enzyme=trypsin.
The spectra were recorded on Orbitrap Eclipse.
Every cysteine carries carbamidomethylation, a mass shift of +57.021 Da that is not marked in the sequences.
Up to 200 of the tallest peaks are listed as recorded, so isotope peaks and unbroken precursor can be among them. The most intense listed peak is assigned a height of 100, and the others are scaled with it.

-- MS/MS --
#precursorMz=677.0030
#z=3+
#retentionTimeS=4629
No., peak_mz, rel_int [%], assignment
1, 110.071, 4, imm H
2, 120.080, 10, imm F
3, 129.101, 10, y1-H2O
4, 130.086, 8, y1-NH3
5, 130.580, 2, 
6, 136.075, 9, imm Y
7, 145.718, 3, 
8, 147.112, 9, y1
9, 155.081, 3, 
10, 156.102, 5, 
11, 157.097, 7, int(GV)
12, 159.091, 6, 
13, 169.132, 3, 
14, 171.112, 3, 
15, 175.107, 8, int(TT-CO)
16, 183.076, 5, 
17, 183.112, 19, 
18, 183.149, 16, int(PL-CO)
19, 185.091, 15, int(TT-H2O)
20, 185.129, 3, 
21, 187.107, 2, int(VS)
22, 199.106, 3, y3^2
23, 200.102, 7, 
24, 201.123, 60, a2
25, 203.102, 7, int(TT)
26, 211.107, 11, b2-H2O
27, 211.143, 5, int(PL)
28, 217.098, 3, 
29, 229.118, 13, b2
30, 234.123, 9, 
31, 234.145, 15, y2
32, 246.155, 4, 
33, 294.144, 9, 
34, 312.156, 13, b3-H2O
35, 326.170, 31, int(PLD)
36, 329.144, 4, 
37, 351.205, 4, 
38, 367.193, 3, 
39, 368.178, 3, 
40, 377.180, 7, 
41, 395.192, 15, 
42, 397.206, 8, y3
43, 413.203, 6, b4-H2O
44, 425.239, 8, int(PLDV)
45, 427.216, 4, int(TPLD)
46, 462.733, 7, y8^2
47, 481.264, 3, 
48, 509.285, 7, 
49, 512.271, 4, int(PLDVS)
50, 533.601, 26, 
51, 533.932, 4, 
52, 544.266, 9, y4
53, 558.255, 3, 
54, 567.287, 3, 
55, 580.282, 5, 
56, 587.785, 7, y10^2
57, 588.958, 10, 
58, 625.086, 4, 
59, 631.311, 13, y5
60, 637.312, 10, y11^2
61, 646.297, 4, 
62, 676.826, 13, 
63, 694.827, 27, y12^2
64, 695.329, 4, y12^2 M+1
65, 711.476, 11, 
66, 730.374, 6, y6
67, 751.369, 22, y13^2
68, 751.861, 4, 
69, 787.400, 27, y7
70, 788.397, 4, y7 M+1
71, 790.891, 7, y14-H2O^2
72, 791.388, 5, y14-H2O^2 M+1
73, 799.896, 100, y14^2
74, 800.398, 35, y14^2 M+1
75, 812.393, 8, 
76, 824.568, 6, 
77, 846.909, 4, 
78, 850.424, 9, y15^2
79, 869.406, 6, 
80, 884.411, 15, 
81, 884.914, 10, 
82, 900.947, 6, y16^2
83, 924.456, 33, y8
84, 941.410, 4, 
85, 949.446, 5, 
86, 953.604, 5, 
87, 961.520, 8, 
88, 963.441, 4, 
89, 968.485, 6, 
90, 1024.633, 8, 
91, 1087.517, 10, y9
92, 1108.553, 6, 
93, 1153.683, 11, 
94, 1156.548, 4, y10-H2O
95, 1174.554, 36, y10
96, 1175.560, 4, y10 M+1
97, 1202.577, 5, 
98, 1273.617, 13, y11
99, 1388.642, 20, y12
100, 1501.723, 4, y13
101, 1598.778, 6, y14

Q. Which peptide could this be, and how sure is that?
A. EVTTPLDVSYHGVSFYSK (prob. 99%)
Another precursor seems to contribute: AQEAELPVLLAAK [z=2] - 200.102 is b2, 329.144 is b3, 711.476 is y7, 953.604 is y9, 1024.633 is y10, 1153.683 is y11